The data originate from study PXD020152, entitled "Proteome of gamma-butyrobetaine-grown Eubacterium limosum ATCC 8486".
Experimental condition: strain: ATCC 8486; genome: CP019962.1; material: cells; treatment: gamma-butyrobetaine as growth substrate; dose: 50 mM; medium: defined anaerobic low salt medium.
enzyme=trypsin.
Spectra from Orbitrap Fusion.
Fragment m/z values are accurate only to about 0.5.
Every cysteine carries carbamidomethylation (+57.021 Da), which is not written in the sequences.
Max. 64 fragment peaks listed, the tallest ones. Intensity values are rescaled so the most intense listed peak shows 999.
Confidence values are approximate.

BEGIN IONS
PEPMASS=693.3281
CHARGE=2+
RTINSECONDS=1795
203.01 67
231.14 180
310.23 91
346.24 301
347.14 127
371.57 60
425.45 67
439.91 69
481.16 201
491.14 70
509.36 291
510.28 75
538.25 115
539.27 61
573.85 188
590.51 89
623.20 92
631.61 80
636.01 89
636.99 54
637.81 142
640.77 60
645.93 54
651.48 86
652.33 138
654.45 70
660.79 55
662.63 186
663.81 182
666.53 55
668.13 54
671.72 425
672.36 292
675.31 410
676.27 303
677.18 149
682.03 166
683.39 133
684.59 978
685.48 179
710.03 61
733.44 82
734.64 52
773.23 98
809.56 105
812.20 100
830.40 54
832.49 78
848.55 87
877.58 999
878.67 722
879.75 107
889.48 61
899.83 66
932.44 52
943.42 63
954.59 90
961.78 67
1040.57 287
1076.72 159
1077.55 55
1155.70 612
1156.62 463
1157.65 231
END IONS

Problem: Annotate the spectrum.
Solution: 310.23 = y2 +YK, 425.45 = y3 +D, 538.25 = y4 +L, 651.48 = y5 +I, 877.58 = y7 +PE, 1040.57 = y8 +Y, 1155.70 = y9 +D, 231.14 = b2 +TE, 346.24 = b3 +D, 509.36 = b4 +Y, 848.55 = b7 +PEI, 961.78 = b8 +L, 1076.72 = b9 +D, 491.14 = b4-H2O, 830.40 = b7-H2O, 943.42 = b8-H2O, 481.16 = a4, 684.59 = p-H2O++, 510.28 = b4 M+1, 878.67 = y7 M+1, 1077.55 = b9 M+1, 1156.62 = y9 M+1

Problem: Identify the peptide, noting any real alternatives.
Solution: TEDYPEILDYK (confidence 0.99)

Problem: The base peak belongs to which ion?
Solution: What appears at m/z 877.58 is y7, namely the last 7 residues (PEILDYK), charge 1+.

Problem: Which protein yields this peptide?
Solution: Peptidase T (pepT, A0AAC9QTU1), residues 115 to 125.